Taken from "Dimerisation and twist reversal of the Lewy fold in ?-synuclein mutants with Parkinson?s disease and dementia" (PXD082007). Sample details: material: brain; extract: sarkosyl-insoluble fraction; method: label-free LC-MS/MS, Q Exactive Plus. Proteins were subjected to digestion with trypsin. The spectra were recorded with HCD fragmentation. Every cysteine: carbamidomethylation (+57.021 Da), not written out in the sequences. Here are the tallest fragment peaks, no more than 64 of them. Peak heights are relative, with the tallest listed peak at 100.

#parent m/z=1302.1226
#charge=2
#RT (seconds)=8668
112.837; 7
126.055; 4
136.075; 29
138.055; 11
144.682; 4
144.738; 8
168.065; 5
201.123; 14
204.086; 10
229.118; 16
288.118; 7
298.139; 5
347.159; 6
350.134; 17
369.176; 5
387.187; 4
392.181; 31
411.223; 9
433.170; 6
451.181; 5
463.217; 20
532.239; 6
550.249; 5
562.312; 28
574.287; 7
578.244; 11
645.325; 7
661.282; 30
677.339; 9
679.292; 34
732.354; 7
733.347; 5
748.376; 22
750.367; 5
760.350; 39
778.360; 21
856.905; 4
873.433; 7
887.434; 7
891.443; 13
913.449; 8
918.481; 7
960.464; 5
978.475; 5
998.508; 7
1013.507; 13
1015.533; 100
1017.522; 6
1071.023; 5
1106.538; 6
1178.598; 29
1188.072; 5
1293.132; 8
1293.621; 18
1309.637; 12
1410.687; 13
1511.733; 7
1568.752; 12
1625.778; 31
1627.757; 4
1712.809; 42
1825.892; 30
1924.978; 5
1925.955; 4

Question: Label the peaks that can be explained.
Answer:
y4: 562.312
y5: 677.339
y6: 748.376
y8: 918.481
y9: 1015.533
y10: 1178.598
y11: 1309.637
y12: 1410.687
y13: 1511.733
y14: 1568.752
y15: 1625.778
y16: 1712.809
y16²⁺: 856.905
y17: 1825.892
y17²⁺: 913.449
y19²⁺: 1013.507
y20²⁺: 1071.023
y21²⁺: 1106.538
y22²⁺: 1188.072
b2: 229.118
b3: 392.181
b4: 463.217
b5: 578.244
b6: 679.292
b7: 778.360
b8: 891.443
b9: 978.475
y9-NH3: 998.508
b6-H2O: 661.282
b7-H2O: 760.350
b8-H2O: 873.433
b9-H2O: 960.464
a2: 201.123
a5: 550.249
a7: 750.367
precursor-NH3²⁺: 1293.621
int AN(+0.98)T: 288.118
int YAN(+0.98): 350.134
int AN(+0.98)TV: 387.187
int YAN(+0.98)T: 451.181
Imm-Y: 136.075

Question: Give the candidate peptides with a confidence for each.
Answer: DLYAN(+0.98)TVLSGGTTMYPGIADRMQK, probability 99%

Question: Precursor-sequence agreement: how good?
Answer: Expected m/z 1302.1276; deviation -3.9 ppm.

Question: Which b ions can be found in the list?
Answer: b2, b3, b4, b5, b6, b7, b8 and b9.

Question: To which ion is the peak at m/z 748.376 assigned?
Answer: The peak at m/z 748.376 is the ion y6, which here means the last 6 residues (ADRMQK), charge 1+.

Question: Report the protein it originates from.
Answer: Actin, cytoplasmic 2 (ACTG1, P63261), residues 292 to 315; the same sequence is also encoded elsewhere (other genes: 1).